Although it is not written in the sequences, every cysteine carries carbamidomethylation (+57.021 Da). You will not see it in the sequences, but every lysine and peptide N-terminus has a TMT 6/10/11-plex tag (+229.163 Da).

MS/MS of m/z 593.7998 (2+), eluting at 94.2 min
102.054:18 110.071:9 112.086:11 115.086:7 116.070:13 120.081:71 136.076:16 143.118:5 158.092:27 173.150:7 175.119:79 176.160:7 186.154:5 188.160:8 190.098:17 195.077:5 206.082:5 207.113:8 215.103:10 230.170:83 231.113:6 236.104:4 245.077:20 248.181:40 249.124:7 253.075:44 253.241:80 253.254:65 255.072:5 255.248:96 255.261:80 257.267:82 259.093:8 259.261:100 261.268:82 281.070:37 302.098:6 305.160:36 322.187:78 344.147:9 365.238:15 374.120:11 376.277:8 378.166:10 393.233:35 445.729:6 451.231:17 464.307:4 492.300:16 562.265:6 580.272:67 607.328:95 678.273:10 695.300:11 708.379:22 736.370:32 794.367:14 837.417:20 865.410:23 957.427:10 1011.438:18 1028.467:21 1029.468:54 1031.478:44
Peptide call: YVDEEFR - 99%
Modified residues: only the fixed ones | Precursor mass error: -1.6 ppm | Backbone bonds with an ion: 6 of 6 | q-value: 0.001 | Source protein: Small subunit ribosomal protein S17 (MGAL_10B006883, A0A8B6GJ45) | Protein positions: 105-111 | Precursor neutral mass: 1185.585 Da
Peak assignments:
immonium E	102.054
immonium R-17	112.086
immonium F	120.081
immonium Y	136.076
y1-17	158.092
y1	175.119
cleaved tag	230.170
y2-17	305.160
y2	322.187
internal-VDE	344.147
a1	365.238
internal-DEE	374.120
b1	393.233
y3	451.231
a2	464.307
b2	492.300
y4-18	562.265
y4	580.272
b3	607.328
y5-17	678.273
y5	695.300
a4	708.379
b4	736.370
y6	794.367
a5	837.417
b5	865.410

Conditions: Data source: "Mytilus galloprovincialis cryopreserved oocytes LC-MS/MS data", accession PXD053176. Origin (species): Mytilus galloprovincialis. Sample details: material: oocytes; multiplexed conditions: seawater control, DMSO 1.5 M, ethylene glycol 1.5 M, each cryoprotectant with flash freezing or monitored slow freezing; fraction: 1. The proteins were cleaved with trypsin. Instrument for these spectra: LTQ Orbitrap Elite.